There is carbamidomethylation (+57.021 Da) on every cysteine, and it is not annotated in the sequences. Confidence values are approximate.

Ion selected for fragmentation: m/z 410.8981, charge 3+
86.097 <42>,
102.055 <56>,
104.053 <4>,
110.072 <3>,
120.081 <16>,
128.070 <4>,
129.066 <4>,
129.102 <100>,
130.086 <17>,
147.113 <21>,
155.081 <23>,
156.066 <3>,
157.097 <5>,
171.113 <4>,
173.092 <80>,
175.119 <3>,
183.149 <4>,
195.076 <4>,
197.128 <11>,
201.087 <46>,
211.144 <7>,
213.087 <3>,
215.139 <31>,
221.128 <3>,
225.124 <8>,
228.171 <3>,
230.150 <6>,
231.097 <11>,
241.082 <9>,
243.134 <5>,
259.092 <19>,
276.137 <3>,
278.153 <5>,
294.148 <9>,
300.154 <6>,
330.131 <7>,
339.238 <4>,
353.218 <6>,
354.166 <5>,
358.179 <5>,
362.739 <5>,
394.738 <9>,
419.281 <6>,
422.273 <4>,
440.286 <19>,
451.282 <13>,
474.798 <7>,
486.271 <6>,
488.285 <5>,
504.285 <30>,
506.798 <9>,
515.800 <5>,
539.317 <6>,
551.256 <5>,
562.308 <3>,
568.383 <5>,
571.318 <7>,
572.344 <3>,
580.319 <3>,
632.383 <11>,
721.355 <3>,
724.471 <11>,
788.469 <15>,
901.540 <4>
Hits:
1. AEELGVKPLM(+15.99)K	0.99
Modified residues: oxidation on M10; Chemical formula: C54H95N13O17S; Monoisotopic mass: 1229.6690 Da; Backbone bonds with an ion: 8 of 10; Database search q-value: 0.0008; Taxon: Pseudoramibacter alactolyticus
Peaks accounted for: 147.113: y1+, 294.148: y2+, 504.285: y4+, 632.383: y5+, 788.469: y7+, 394.738: y7++, 901.540: y8+, 451.282: y8++, 515.800: y9++, 580.319: y10++, 201.087: b2+, 330.131: b3+, 129.102: y1-H2O+, 130.086: y1-NH3+, 230.150: y2-CH4SO+, 276.137: y2-H2O+, 440.286: y4-CH4SO+, 486.271: y4-H2O+, 568.383: y5-CH4SO+, 724.471: y7-CH4SO+, 362.739: y7-CH4SO++, 419.281: y8-CH4SO++, 506.798: y9-H2O++, 571.318: y10-H2O++, 173.092: a2+, 157.097: int(GV), 171.113: int(LG), 183.149: int(PL-CO), 211.144: int(PL), 215.139: int(EL-CO), 225.124: int(EL-H2O), 228.171: int(VK), 231.097: int(EE-CO), 241.082: int(EE-H2O), 243.134: int(EL), 259.092: int(EE), 300.154: int(ELG), 339.238: int(KPL), 358.179: int(PLM(+15.99)), 86.097: immonium L/I, 102.055: immonium E, 104.053: immonium M

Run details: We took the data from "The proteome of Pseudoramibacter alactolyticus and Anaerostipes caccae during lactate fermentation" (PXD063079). The study's record names Anaerostipes caccae and Pseudoramibacter alactolyticus. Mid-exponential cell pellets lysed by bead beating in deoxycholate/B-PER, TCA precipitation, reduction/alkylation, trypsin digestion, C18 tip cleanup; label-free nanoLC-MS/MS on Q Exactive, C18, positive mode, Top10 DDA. Experimental condition: material: cells; time: mid-exponential phase. Peptides were produced with trypsin as the protease. The instrument was Q Exactive, and the fragmentation method was HCD.